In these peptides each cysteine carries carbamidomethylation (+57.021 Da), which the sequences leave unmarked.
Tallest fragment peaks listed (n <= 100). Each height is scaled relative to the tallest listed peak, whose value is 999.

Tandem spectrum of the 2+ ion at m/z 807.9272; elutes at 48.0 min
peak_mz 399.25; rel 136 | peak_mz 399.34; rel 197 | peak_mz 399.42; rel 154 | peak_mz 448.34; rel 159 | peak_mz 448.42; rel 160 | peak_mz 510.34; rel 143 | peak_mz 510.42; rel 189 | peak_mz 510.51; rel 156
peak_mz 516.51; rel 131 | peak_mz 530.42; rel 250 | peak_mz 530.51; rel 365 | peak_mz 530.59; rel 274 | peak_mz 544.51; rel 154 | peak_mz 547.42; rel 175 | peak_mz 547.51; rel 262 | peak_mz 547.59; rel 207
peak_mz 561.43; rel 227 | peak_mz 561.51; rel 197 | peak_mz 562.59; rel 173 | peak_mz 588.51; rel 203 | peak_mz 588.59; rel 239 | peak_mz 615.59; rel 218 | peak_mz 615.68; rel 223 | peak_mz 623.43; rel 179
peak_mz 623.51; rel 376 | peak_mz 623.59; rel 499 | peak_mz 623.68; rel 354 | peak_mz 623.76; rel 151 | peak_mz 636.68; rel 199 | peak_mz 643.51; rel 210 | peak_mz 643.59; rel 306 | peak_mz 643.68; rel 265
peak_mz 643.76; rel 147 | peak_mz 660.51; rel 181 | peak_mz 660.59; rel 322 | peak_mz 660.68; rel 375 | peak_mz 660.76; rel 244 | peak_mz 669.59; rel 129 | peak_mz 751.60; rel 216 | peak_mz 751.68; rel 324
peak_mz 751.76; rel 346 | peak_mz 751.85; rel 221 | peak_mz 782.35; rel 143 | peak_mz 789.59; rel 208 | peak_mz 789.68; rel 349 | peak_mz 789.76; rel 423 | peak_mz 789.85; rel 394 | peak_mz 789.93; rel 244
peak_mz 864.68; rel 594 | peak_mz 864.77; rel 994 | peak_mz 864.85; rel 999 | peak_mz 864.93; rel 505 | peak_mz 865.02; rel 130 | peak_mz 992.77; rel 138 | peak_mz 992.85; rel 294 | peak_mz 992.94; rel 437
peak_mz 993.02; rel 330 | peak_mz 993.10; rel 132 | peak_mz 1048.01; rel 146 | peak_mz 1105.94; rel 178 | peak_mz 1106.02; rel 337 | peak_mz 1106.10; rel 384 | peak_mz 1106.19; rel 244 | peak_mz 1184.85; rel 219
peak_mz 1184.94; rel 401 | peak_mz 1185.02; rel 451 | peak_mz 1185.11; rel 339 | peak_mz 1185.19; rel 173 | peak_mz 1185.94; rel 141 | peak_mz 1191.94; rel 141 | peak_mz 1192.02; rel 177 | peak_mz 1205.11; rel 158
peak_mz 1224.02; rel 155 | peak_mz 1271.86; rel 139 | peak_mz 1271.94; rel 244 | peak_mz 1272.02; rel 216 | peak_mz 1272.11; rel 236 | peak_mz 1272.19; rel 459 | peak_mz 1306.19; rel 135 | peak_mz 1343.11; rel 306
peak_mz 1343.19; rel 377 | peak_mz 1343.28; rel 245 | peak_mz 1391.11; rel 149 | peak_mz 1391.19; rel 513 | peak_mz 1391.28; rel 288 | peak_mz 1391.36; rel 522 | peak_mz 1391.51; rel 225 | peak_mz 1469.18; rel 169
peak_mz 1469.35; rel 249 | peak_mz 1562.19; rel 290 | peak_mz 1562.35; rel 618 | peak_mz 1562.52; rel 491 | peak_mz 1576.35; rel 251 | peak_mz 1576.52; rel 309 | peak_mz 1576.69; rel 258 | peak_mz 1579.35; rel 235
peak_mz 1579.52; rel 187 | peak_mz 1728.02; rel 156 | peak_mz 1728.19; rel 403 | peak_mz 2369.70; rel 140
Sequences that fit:
1) SHGEVLKPETINYK, 35%
Measured neutral mass: 1613.840 Da
Explained peaks: [(864.85, "y(7)"), (1391.19, "y(12)"), (623.59, "b(6)"), (992.94, "y(8)"), (1106.10, "y(9)"), (751.76, "b(7)"), (510.42, "b(5)"), (1192.02, "b(11)"), (1469.18, "b(13)"), (1205.11, "y(10)")]

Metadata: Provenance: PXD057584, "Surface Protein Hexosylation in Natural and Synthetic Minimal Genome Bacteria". The study's record names Mycoplasmoides genitalium G37 and Mycoplasma mycoides subsp. capri str. GM12. Sample conditions: strain: JCVI-Syn3A; material: membrane-enriched cell fraction; genotype: synthetic minimal genome; medium: SP4 medium with 3 mg/mL maltose; time: stationary phase; extract: trypsin/Lys-C digest, C18 cleanup. The peptides result from digestion with trypsin. Acquisition was done on LTQ Orbitrap Velos Pro. Fragments were measured at unit resolution, so match them within 0.5 m/z.